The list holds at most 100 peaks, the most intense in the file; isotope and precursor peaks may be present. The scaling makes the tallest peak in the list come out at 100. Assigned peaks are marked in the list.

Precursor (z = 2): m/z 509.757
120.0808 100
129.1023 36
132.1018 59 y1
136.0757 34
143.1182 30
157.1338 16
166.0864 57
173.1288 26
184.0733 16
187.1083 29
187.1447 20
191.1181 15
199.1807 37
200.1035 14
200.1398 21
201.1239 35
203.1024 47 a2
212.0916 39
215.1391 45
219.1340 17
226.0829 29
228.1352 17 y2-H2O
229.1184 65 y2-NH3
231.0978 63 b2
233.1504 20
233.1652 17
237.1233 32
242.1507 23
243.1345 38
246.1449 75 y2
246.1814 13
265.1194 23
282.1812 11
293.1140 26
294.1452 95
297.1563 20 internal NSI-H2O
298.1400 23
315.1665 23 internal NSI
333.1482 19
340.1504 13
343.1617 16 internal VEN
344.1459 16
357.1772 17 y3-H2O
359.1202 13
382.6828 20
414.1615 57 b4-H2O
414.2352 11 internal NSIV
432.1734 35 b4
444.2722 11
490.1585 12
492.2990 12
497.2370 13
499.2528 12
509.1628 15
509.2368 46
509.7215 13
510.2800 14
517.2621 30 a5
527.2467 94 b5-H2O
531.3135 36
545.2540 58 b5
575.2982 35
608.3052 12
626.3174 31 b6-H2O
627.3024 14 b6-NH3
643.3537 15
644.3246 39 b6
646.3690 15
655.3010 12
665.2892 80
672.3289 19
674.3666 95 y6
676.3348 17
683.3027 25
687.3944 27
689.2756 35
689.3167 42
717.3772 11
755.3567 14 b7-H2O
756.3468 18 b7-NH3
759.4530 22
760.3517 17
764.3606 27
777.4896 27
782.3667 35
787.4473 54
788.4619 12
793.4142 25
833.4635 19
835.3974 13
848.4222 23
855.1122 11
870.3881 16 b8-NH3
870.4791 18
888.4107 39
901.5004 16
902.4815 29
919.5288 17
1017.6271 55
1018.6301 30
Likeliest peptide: TENSIVENL, secure
Modified residues: none; Bonds covered: 7 of 8; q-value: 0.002; Protein: Unconventional myosin-Ie (MYO1E, Q12965); Location: 31-39; Taxon: Homo sapiens; Measured neutral mass: 1017.499 Da; Order not shown by the fragments: T1-E2

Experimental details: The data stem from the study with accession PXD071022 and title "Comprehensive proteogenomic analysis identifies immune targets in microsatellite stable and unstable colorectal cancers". Sampled organism(s): Homo sapiens. Conditions of this sample: material: primary tumor tissue (colon); clinical group: colorectal adenocarcinoma; extract: HLA class I peptides (W6/32 immunoprecipitation). No protease was added before measurement. Instrument = Orbitrap Ascend.